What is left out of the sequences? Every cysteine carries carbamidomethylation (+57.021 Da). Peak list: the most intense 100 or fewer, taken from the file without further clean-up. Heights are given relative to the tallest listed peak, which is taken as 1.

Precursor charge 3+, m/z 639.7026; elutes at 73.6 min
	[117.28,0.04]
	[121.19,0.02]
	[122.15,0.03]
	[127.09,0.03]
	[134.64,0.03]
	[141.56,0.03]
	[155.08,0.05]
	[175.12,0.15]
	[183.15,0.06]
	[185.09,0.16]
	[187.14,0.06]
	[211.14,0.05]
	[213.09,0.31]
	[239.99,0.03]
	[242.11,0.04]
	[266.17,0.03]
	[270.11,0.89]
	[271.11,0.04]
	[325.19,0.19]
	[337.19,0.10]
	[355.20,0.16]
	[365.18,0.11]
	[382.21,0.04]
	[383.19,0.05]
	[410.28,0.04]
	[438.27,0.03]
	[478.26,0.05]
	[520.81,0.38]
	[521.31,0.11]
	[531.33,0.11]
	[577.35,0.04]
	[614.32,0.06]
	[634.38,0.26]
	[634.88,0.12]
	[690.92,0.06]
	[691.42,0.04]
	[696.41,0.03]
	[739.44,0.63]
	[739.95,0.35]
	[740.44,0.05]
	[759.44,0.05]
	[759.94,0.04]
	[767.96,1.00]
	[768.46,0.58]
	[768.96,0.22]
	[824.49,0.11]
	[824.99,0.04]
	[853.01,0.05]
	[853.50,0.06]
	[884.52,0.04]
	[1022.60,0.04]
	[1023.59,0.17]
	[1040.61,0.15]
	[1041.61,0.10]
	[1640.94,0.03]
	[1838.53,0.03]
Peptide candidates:
1. (+26)-EGGLGPLNIPLLADVTRR (confidence 0.90)
Precursor error: +0.8 ppm
Share of listed intensity explained: 91%
Backbone bonds with an ion: 10 of 17
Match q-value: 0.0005
Source protein: Peroxiredoxin-2 (PRDX2, P32119)
Protein positions: 93-110
Taxon: Homo sapiens
Observed mass: 1916.086 Da
Order not fixed by the main ion series: E1-G2, P10-D14, V15-R17
Ions assigned: y14++ (767.96), b3+ (270.11), y13++ (739.44), y14++ isotope (768.46), y9++ (520.81), y13++ isotope (739.95), b2+ (213.09), y11++ (634.38), y14++ 2nd isotope (768.96), internal-PLN (325.19), y9-NH3+ (1023.59), a2+ (185.09), a4+ (355.20), y1+ (175.12), y9+ (1040.61), y11++ isotope (634.88), y15++ (824.49), y4+ (531.33), b4-H2O+ (365.18), y9++ isotope (521.31), y9+ isotope (1041.61), internal-PL-CO (183.15), y12++ (690.92), internal-PL (211.14), internal-GP (155.08), y14-NH3++ (759.44), b4+ (383.19), y13++ 2nd isotope (740.44), y16++ (853.01), y9-H2O+ (1022.60), internal-GPLN (382.21), y15++ isotope (824.99), b3+ isotope (271.11), y10++ (577.35), y14-NH3++ isotope (759.94), y12++ isotope (691.42), a3+ (242.11), y4++ (266.17), internal-GP-CO (127.09)

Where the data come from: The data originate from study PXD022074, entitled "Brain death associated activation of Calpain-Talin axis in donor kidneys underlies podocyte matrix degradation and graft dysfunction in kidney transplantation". Derived from Homo sapiens. Experimental condition: run type: fraction series; material: kidney cortex biopsy, pooled; fraction: gel slice 20. Enzyme used for proteolysis: trypsin. Instrument: Q Exactive HF.